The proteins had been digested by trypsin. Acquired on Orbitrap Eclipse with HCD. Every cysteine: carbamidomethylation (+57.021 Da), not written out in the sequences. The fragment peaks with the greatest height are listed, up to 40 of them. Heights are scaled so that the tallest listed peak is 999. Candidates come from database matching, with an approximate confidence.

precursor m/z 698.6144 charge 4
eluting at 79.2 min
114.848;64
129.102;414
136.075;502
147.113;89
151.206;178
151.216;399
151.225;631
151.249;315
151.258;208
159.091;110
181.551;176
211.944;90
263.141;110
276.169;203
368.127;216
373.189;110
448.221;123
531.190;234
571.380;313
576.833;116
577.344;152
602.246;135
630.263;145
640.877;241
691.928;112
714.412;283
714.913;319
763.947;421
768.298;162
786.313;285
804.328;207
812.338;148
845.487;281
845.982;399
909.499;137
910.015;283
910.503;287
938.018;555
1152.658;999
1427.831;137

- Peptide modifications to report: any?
  Yes, it carries oxidation on M1.

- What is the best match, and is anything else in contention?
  {"M(ox)GYYVSSIGGAYVFKPLNQEPTILK": "99%"}

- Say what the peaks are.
  129.102 [y1-H2O]; 136.075 [Y immonium]; 147.113 [y1]; 263.141 [int YV]; 276.169 [int FK]; 368.127 [b3]; 531.190 [b4]; 571.380 [y5]; 576.833 [y10^2+]; 630.263 [b5]; 640.877 [y11^2+]; 714.412 [y12^2+]; 714.913 [y12^2+ isotope]; 763.947 [y13^2+]; 786.313 [b7-H2O]; 804.328 [b7]; 845.487 [y14^2+]; 845.982 [y14^2+ isotope]; 909.499 [y16^2+]; 938.018 [y17^2+]; 1152.658 [y10]; 1427.831 [y12]